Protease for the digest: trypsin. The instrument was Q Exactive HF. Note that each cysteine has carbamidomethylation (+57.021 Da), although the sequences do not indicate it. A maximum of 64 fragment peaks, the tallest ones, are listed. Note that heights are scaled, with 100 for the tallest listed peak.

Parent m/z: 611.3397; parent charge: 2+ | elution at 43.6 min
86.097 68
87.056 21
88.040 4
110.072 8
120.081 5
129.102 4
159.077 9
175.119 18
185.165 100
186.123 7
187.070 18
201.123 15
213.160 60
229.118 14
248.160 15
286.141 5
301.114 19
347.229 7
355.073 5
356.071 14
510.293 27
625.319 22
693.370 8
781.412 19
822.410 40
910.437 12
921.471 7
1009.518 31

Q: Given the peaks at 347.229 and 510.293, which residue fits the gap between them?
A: A residue mass of 163.063, that of tyrosine (Y), matches the observed gap of 163.064.

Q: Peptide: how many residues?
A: The peptide is 11 residues long.

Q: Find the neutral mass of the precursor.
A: Neutral mass: 1220.665 Da; formula: (m/z − 1.00728) × 2.

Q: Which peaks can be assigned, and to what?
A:
- 248.160: y2+ +TK
- 347.229: y3+ +V
- 510.293: y4+ +Y
- 625.319: y5+ +N(deam)
- 781.412: y7+ +GV
- 1009.518: y9+ +VE
- 213.160: b2+ +VI
- 129.102: y1-H2O+
- 185.165: a2+
- 159.077: internal-EG-CO
- 187.070: internal-EG
- 201.123: internal-VT
- 229.118: internal-VE
- 286.141: internal-VEG
- 86.097: L/I immonium

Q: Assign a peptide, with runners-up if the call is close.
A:
#1 VIVEGVN(deam)YVTK: 99%

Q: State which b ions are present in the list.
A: b2.

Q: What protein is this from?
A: Large ribosomal subunit protein uL24 (rplX, A0A2K2XRT7, Microbacterium testaceum), residues 40 to 50; number of other genes with the same peptide: 1.

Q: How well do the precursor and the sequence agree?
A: Theoretical m/z 611.3399; mass error -0.3 ppm.

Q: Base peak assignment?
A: Identity of m/z 185.165: a2+ - the first 2 residues (VI), charge 1+, minus CO.